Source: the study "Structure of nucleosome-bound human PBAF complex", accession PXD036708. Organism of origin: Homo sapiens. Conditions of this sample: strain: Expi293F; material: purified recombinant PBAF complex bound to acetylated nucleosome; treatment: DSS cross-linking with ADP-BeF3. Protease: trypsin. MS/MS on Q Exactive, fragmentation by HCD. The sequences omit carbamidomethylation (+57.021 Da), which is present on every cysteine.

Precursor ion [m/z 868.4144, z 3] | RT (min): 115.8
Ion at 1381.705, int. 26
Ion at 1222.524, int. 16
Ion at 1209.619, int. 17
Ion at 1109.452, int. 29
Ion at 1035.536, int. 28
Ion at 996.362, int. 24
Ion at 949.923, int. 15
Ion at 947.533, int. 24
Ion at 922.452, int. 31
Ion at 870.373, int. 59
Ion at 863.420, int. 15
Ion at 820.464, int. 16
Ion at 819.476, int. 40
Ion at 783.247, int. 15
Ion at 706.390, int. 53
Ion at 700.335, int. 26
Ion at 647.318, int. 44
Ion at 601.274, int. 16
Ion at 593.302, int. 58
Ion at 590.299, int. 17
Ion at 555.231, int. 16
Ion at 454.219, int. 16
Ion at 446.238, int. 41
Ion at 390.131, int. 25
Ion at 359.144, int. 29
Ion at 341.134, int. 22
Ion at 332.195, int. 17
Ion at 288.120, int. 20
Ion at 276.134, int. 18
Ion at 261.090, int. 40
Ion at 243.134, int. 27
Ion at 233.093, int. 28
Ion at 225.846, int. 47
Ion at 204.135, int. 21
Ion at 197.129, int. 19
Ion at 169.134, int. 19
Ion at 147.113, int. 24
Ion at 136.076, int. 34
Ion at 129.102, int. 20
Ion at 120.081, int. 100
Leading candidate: MEEYDDVNLLTADFQLLFNNAK
Probability: 0.99
Formula: C116H175N27O39S
Intensity explained: 58%
Bonds covered: 14 of 21
Protein's organism: Homo sapiens
Order taken from the database: M1-E2, Y4-D6, V7-N8, T11-A12, D13-F14, N20-A21
Fragment annotation:
m/z 120.081: immonium F
m/z 129.102: y1-H2O
m/z 136.076: immonium Y
m/z 147.113: y1
m/z 233.093: a2
m/z 261.090: b2
m/z 276.134: int. FQ
m/z 288.120: int. TAD
m/z 332.195: y3
m/z 390.131: b3
m/z 446.238: y4
m/z 593.302: y5
m/z 706.390: y6
m/z 783.247: b6
m/z 819.476: y7
m/z 947.533: y8
m/z 996.362: b8
m/z 1109.452: b9
m/z 1209.619: y10
m/z 1222.524: b10
m/z 1381.705: y12